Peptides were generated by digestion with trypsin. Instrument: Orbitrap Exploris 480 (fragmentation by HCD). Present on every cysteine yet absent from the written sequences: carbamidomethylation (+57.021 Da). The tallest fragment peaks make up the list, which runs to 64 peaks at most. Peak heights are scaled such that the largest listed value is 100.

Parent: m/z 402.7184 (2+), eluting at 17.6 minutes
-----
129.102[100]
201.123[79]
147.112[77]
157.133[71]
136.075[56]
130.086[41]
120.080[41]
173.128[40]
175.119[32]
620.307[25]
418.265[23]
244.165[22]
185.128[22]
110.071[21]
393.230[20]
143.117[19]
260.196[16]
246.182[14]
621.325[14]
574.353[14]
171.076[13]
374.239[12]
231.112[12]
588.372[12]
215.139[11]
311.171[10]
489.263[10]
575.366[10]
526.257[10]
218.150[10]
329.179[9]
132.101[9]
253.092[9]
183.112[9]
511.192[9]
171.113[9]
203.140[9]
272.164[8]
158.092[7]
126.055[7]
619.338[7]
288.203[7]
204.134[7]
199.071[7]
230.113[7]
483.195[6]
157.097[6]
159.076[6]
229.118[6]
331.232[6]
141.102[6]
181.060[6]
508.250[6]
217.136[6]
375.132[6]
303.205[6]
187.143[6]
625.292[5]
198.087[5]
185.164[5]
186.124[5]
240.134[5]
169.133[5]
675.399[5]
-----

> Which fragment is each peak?
y1: 147.112
y2: 246.182
y3: 303.205
y4: 374.239
y5: 489.263
y6: 620.307
b2: 185.128
y1-H2O: 129.102
y1-NH3: 130.086
a2: 157.133
internal MDAG: 375.132

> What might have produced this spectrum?
ALMDAGVK - high

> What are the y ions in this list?
y1, y2, y3, y4, y5 and y6.

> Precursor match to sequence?
Error in ppm: +1.4 (calculated m/z 402.7178).

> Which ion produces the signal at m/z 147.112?
m/z 147.112: y1, the last residue (K), charge 1+.

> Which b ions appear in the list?
b2.